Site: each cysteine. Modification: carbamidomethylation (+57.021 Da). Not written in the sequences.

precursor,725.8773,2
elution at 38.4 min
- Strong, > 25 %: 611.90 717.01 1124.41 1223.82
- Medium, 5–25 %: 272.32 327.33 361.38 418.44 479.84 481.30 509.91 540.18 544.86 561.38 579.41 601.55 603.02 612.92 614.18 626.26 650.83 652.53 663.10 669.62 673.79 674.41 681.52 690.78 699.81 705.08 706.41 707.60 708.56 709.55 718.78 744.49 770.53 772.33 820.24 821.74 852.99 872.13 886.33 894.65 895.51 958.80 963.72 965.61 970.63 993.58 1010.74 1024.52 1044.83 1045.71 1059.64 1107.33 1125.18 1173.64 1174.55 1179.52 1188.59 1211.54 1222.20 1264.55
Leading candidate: NLVNDDDAIVAASK(+6.02) [leaning, 65%]; other [doubtful, 35%]
Fragment ions: 327.33 b3; 481.30 y5; 717.01 precursor-H2O^2; 970.63 b9; 993.58 y10-NH3; 1010.74 y10; 1124.41 y11; 1211.54 b12; 1223.82 y12

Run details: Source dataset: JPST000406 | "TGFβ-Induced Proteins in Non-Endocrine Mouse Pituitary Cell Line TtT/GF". Sample origin: Mus musculus. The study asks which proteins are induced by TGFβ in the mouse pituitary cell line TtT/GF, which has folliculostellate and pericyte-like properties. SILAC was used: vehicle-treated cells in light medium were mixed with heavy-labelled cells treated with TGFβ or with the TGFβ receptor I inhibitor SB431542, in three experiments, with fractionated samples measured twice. The sample: strain: TtT/GF; material: cultured cells; silac mix: vehicle (light) and TGFβ (heavy); fraction: fraction 2. The digesting enzyme was trypsin. Data were collected on LTQ Orbitrap. Fragment m/z values are accurate only to about 0.5.